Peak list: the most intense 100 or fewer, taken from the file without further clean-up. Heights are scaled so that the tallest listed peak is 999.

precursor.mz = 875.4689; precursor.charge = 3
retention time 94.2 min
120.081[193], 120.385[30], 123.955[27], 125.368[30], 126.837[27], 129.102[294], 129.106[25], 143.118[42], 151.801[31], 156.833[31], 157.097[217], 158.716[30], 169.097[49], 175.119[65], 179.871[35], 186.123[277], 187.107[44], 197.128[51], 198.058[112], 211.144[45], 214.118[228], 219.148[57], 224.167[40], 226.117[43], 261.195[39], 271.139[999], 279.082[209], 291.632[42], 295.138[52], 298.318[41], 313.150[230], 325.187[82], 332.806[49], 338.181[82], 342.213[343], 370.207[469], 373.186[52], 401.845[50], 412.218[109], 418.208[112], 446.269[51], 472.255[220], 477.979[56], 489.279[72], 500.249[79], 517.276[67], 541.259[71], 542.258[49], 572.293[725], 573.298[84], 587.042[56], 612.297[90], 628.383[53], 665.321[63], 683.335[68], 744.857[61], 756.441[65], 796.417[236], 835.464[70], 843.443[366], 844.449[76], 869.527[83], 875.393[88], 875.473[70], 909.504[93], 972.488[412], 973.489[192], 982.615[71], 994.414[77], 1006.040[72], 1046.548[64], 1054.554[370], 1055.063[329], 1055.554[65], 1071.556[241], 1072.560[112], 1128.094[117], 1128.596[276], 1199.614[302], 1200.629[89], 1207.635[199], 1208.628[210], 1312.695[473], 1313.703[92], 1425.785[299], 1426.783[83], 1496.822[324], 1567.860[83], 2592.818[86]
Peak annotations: 120.081 [F immonium]; 129.102 [a2]; 157.097 [b2]; 175.119 [y1]; 186.123 [VN-CO internal]; 211.144 [LP internal]; 214.118 [VN internal]; 271.139 [b3]; 295.138 [PSQ-H2O internal]; 313.150 [PSQ internal]; 338.181 [y2]; 342.213 [a4]; 370.207 [b4]; 412.218 [PSQV internal]; 489.279 [a5]; 500.249 [b5-NH3]; 517.276 [b5]; 541.259 [PSQVE internal]; 542.258 [PSQVE internal 13C]; 572.293 [y4]; 573.298 [y4 13C]; 612.297 [PSQVEA internal]; 843.443 [y7]; 844.449 [y7 13C]; 972.488 [y8]; 973.489 [y8 13C]; 1006.040 [y18²⁺]; 1054.554 [y19²⁺]; 1055.063 [y19²⁺ 13C]; 1071.556 [y9]; 1072.560 [y9 13C]; 1128.094 [y20²⁺]; 1128.596 [y20²⁺ 13C]; 1199.614 [b12]; 1312.695 [b13]; 1313.703 [b13 13C]; 1425.785 [b14]; 1426.783 [b14 13C]; 1496.822 [y13]; 1567.860 [y14]
Top hit: GVNVFPSQVEAALLQVEGTLPHYR (confident, 99%)
Calculated monoisotopic mass: 2623.3758 Da | Precursor mass error: +3.4 ppm | Explained intensity: 72% | Cleavages seen: 16 of 23 | Source protein: Phenylacetate-coenzyme A ligase (THSYN_10235, A0A2K8U6W3) | Order taken from the database: G1-V2, S7-E10, G18-L20, P21-H22

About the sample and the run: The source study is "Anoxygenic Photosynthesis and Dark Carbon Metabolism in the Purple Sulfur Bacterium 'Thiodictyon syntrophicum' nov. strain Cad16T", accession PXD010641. Organism of origin: Candidatus Thiodictyon syntrophicum str. Cad16. Conditions of this sample: strain: Cad16T; genome: GCA_002813775.1; material: cells from in situ dialysis bag culture; medium: autotrophic Pfennig's medium II; setting: Lake Cadagno chemocline, in situ. Enzyme: trypsin. Mass spectrometer: Q Exactive. Fragmentation method: HCD.